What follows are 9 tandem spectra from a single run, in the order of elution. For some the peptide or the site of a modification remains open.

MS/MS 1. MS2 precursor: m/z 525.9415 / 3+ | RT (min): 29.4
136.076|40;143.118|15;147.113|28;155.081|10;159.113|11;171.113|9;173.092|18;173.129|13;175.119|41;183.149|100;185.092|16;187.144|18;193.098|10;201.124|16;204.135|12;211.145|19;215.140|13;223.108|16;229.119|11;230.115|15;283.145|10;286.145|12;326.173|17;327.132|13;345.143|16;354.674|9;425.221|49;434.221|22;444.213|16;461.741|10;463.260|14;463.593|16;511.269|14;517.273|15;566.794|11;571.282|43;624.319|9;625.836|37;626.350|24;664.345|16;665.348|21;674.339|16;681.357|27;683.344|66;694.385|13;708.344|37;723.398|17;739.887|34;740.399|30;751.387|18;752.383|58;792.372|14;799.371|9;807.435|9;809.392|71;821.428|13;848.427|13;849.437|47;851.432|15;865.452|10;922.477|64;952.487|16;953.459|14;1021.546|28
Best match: PIDTQVITHHMQR
Confidence in the match: 99%
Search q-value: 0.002
Fragment ions:
| m/z | ion |
|---|---|
| 175.119 | y1+ |
| 183.149 | a2+ |
| 187.144 | int(IT-CO) |
| 201.124 | int(ID-CO) |
| 211.145 | b2+ |
| 215.140 | int(IT) |
| 229.119 | int(ID) |
| 230.115 | int(TQ) |
| 286.145 | y4++ |
| 326.173 | b3+ |
| 327.132 | int(DTQ-H2O) |
| 345.143 | int(DTQ) |
| 354.674 | y5++ |
| 434.221 | y3+ |
| 444.213 | int(DTQV) |
| 461.741 | y7++ |
| 566.794 | y9-NH3++ |
| 571.282 | y4+ |
| 625.836 | y10++ |
| 674.339 | y11-H2O++ |
| 683.344 | y11++ |
| 708.344 | y5+ |
| 739.887 | y12++ |
| 792.372 | y6-NH3+ |
| 809.392 | y6+ |
| 922.477 | y7+ |
| 1021.546 | y8+ |

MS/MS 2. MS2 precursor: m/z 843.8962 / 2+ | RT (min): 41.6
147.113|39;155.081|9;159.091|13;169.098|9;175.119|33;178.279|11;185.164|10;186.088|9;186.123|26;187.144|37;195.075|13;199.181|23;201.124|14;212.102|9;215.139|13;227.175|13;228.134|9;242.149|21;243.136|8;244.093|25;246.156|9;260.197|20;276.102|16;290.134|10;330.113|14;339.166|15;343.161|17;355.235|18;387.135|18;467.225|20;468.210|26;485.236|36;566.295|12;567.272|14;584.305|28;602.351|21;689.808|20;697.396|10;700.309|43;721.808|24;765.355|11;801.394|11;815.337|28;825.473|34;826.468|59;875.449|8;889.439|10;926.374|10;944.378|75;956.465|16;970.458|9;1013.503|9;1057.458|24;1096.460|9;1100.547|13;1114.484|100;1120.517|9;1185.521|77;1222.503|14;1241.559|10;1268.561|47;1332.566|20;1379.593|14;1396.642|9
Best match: LLQM[+15.9949]AGIEDCYTSAR
Confidence in the match: 99%
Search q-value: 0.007
Fragment ions:
| m/z | ion |
|---|---|
| 175.119 | y1+ |
| 199.181 | a2+ |
| 215.139 | int(IE-CO) |
| 227.175 | b2+ |
| 242.149 | int(LQ) |
| 243.136 | int(IE) |
| 246.156 | y2+ |
| 276.102 | int(QM[+15.9949]) |
| 355.235 | b3+ |
| 700.309 | y6+ |
| 721.808 | y13-H2O++ |
| 815.337 | y7+ |
| 926.374 | y8-H2O+ |
| 944.378 | y8+ |
| 970.458 | b9-NH3+ |
| 1057.458 | y9+ |
| 1114.484 | y10+ |
| 1185.521 | y11+ |
| 1268.561 | y12-CH4SO+ |
| 1332.566 | y12+ |

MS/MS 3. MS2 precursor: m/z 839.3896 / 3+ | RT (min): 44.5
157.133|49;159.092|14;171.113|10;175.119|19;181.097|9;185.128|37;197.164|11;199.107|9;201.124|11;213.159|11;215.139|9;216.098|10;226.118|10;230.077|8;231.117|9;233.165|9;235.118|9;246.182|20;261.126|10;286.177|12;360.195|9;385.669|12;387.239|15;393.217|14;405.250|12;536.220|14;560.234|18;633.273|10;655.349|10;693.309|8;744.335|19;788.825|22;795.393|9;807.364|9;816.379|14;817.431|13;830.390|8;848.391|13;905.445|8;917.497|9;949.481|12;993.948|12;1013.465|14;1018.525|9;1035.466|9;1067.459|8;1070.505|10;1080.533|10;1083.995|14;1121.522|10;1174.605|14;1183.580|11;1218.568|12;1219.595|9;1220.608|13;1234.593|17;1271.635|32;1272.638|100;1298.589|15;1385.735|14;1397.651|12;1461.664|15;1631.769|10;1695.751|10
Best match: AITPMGTFPHYGEVNEDYVM[+15.9949]VK with an M+2 precursor
Confidence in the match: 90%
Fragment ions:
| m/z | ion |
|---|---|
| 157.133 | a2+ |
| 185.128 | b2+ |
| 246.182 | y2+ |
| 286.177 | b3+ |
| 393.217 | y3+ |
| 655.349 | y5+ |
| 848.391 | y14++ |
| 1013.465 | y8+ |
| 1234.593 | y11-CH4SO+ |
| 1298.589 | y11+ |
| 1461.664 | y12+ |
| 1631.769 | y14-CH4SO+ |
| 1695.751 | y14+ |

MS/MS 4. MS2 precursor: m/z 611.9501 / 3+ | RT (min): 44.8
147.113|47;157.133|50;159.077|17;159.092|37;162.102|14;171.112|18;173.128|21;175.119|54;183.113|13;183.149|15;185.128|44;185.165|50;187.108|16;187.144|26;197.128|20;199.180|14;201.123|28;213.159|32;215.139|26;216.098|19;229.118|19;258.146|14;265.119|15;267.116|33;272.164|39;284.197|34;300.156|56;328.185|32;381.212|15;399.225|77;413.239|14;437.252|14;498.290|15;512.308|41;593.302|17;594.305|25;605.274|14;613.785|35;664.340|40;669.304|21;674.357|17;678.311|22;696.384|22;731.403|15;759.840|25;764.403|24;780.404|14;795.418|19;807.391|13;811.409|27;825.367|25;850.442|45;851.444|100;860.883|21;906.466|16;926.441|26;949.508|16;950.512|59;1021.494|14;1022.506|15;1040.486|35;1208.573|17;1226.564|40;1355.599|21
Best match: IAMYEWNDDKMYVR
Confidence in the match: 99%
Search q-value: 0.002
Fragment ions:
| m/z | ion |
|---|---|
| 157.133 | a2+ |
| 159.092 | imm. W |
| 175.119 | y1+ |
| 185.128 | b2+ |
| 437.252 | y3+ |
| 605.274 | y9-NH3++ |
| 613.785 | y9++ |
| 669.304 | y10-H2O++ |
| 678.311 | y10++ |
| 696.384 | y5+ |
| 759.840 | y11++ |
| 811.409 | y6+ |
| 825.367 | y12++ |
| 860.883 | y13++ |
| 926.441 | y7+ |
| 1040.486 | y8+ |
| 1226.564 | y9+ |
| 1355.599 | y10+ |

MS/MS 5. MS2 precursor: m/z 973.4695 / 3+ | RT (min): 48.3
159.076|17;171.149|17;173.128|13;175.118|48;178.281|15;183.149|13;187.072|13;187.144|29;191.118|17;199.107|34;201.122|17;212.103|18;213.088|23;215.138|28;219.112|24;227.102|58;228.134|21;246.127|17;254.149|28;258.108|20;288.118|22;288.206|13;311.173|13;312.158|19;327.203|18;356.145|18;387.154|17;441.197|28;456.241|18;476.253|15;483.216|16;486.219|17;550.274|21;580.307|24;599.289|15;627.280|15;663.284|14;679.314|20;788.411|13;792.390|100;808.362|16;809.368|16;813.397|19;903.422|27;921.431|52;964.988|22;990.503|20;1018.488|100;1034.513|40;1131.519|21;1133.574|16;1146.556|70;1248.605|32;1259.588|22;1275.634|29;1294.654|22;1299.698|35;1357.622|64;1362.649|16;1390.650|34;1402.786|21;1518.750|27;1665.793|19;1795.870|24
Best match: ISGEPEPKVEWFKDEQPIEEGGNFR with an M+1 precursor
Confidence in the match: 90%
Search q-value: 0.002
Fragment ions:
| m/z | ion |
|---|---|
| 173.128 | a2+ |
| 175.118 | y1+ |
| 201.122 | b2+ |
| 356.145 | int(EPE) |
| 550.274 | y5+ |
| 679.314 | y6+ |
| 808.362 | y7+ |
| 809.368 | y7+ M+1 |
| 813.397 | b14-NH3++ |
| 903.422 | y8-H2O+ |
| 921.431 | y8+ |
| 1018.488 | y9+ |
| 1146.556 | y10+ |
| 1390.650 | y12+ |
| 1665.793 | y14+ |

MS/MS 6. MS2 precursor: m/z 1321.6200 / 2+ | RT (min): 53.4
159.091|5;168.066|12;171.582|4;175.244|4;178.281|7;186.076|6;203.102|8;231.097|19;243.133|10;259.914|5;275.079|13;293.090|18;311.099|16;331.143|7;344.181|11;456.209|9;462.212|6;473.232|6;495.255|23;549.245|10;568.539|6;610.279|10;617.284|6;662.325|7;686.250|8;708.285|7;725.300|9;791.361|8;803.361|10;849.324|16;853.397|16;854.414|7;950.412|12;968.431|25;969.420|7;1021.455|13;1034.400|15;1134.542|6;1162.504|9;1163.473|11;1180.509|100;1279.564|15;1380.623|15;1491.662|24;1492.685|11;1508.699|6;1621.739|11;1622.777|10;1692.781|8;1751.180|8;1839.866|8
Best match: TELESGWFAIQ[+0.9840]VVPDDKDDYGQK with an M+1 precursor
Confidence in the match: 70%
Could also be: TELESGWFAIQVVPDDKDDYGQK with an M+2 precursor (confidence 20%)
Either deamidation, or the instrument picked a heavier isotope.
Fragment ions for the first candidate:
| m/z | ion |
|---|---|
| 159.091 | imm. W |
| 203.102 | a2+ |
| 231.097 | b2+ |
| 243.133 | int(EL) |
| 344.181 | b3+ |
| 456.209 | int(PDDK) |
| 462.212 | int(GWFA) |
| 473.232 | b4+ |
| 495.255 | y4+ |
| 610.279 | y5+ |
| 617.284 | b6+ |
| 708.285 | y6-NH3+ |
| 725.300 | y6+ |
| 803.361 | b7+ |
| 853.397 | y7+ |
| 950.412 | b8+ |
| 968.431 | y8+ |
| 1021.455 | b9+ |
| 1134.542 | b10+ |
| 1162.504 | y10-H2O+ |
| 1163.473 | y10-NH3+ |
| 1180.509 | y10+ |
| 1279.564 | y11+ |

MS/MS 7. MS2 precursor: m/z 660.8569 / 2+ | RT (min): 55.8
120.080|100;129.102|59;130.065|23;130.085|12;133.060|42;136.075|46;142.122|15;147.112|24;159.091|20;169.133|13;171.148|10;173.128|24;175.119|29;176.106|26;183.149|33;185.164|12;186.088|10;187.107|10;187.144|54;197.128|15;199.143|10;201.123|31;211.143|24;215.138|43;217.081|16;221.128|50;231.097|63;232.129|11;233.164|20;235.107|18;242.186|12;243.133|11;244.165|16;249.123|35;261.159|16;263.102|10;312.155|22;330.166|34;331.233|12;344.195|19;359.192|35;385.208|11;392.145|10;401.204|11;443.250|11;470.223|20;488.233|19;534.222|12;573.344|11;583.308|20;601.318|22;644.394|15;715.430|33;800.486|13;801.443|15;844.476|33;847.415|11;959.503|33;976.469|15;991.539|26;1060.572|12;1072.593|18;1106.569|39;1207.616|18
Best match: FTLSATDLLKPD
Confidence in the match: 80%
Fragment ions:
| m/z | ion |
|---|---|
| 120.080 | imm. F |
| 221.128 | a2+ |
| 231.097 | y2+ |
| 249.123 | b2+ |
| 312.155 | int(TDL-H2O) |
| 330.166 | int(TDL) |
| 344.195 | b3-H2O+ |
| 359.192 | y3+ |
| 401.204 | int(ATDL) |
| 443.250 | int(TDLL) |
| 959.503 | y9+ |
| 1072.593 | y10+ |

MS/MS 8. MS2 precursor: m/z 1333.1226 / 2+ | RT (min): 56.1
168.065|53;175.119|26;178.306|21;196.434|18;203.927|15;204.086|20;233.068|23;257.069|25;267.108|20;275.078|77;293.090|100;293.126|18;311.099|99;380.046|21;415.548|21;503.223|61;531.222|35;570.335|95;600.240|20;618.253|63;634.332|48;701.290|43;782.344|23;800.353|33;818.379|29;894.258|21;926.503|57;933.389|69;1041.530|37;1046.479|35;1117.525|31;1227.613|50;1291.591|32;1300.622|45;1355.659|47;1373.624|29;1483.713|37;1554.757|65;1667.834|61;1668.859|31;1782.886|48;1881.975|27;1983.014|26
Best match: YTEHSTVDLAQQWDQLDQLAM[+15.9949]R with an M+1 precursor
Confidence in the match: 90%
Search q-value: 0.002
Fragment ions:
| m/z | ion |
|---|---|
| 175.119 | y1+ |
| 503.223 | a4+ |
| 531.222 | b4+ |
| 570.335 | y5-CH4SO+ |
| 600.240 | b5-H2O+ |
| 618.253 | b5+ |
| 634.332 | y5+ |
| 701.290 | b6-H2O+ |
| 800.353 | b7-H2O+ |
| 818.379 | b7+ |
| 926.503 | y8-CH4SO+ |
| 933.389 | b8+ |
| 1041.530 | y9-CH4SO+ |
| 1046.479 | b9+ |
| 1117.525 | b10+ |
| 1227.613 | y10-CH4SO+ |
| 1291.591 | y10+ |
| 1300.622 | prec-CH4SO++ |
| 1373.624 | b12+ |
| 1554.757 | y13-CH4SO+ |
| 1782.886 | y15-CH4SO+ |

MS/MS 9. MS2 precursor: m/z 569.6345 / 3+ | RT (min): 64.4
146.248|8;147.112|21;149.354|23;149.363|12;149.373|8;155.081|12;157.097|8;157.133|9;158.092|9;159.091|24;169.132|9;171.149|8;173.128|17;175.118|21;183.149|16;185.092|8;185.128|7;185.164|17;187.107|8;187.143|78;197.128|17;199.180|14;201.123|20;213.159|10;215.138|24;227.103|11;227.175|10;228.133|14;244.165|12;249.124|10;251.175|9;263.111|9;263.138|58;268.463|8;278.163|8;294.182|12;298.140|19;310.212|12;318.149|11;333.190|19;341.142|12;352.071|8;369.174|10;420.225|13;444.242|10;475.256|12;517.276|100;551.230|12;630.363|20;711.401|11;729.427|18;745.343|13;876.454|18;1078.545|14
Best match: TLDSLVMAM[+15.9949]VIPSWK
Confidence in the match: 90%
Could also be: TLDSLVM[+15.9949]AMVIPSWK (confidence 10%)
Localization is not certain.
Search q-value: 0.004
Fragment ions for the first candidate:
| m/z | ion |
|---|---|
| 147.112 | y1+ |
| 157.097 | int(PS-CO) |
| 159.091 | imm. W |
| 173.128 | int(SL-CO) |
| 185.092 | int(PS) |
| 185.164 | int(LV-CO) |
| 187.143 | a2+ |
| 197.128 | b2-H2O+ |
| 201.123 | int(SL) |
| 213.159 | int(LV) |
| 215.138 | b2+ |
| 310.212 | int(VIP) |
| 318.149 | int(AM[+15.9949]V) |
| 333.190 | y2+ |
| 420.225 | y3+ |
| 517.276 | y4+ |
| 630.363 | y5+ |
| 729.427 | y6+ |
| 876.454 | y7+ |
| 1078.545 | y9+ |

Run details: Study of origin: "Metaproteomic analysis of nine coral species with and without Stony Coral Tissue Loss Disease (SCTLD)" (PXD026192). Metaproteomic survey of the coral holobiont in nine reef-building coral species sampled as apparently healthy colonies or colonies with Stony Coral Tissue Loss Disease (SCTLD), to find molecular traits of disease progression shared across species. The runs here cover six species. Conditions of this sample: organism: Meandrina meandrites; material: coral nubbin (tissue with skeleton). The proteins were cleaved with trypsin. Note that the instrument was Orbitrap Fusion Lumos.